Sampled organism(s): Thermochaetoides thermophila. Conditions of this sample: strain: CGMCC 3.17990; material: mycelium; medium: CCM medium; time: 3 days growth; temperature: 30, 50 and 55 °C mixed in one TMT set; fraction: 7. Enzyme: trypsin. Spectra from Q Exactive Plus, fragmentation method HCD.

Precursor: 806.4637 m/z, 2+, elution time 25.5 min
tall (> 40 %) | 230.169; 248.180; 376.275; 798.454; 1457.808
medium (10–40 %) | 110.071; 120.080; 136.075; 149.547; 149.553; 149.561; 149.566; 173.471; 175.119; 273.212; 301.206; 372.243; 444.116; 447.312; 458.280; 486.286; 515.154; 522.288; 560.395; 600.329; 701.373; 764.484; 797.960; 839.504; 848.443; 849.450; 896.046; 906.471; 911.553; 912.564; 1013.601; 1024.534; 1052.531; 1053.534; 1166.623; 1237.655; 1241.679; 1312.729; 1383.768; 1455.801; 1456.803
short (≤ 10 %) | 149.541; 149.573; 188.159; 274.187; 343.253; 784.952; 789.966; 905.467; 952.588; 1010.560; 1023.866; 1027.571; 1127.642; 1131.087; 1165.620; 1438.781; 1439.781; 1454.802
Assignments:
* 376.275 = y1 +K[+229.1629]
* 447.312 = y2 +A
* 560.395 = y3 +I
* 764.484 = y5 +GF
* 911.553 = y6 +F
* 301.206 = b1 +[+229.1629]-A
* 372.243 = b2 +A
* 486.286 = b3 +N
* 600.329 = b4 +N
* 701.373 = b5 +T
* 848.443 = b6 +F
* 905.467 = b7 +G
* 1052.531 = b8 +F
* 1165.620 = b9 +I
* 273.212 = a1
* 1024.534 = a8
* 120.080 = immonium F
* 230.169 = cleaved tag
Match: [+229.1629]-AANNTFGFIAK[+229.1629] (prob. 99%)
Modifications: a TMT 6/10/11-plex tag on the N-terminus and a TMT 6/10/11-plex tag on K11 | Elemental formula: C69[13C]8H120N16[15N]2O19 | Monoisotopic mass: 1610.9186 Da | Error: -3.6 ppm | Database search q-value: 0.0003 | Protein: TOG domain-containing protein (CTHT_0003510, G0RZM7) | Residues: 979-989 | Protein's organism: Chaetomium thermophilum